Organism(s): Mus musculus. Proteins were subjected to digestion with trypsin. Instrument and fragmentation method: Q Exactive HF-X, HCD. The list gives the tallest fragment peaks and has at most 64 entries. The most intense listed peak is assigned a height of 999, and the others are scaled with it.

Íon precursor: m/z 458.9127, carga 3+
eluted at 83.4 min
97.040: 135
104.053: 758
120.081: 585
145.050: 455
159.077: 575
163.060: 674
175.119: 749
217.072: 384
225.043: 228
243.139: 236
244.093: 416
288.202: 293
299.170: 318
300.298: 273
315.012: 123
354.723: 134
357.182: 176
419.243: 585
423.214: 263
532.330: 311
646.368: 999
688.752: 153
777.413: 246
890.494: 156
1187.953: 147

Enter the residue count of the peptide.
Residue count: 12.

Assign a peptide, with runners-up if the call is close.
- GEGLQLMNLMLR: high

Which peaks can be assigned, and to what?
646.368 y5, 104.053 immonium M, 175.119 y1, 419.243 y3, 159.077 a2, 244.093 b3, 299.170 int GLQ, 532.330 y4, 288.202 y2, 777.413 y6, 357.182 b4, 890.494 y7

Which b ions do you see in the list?
b3 and b4.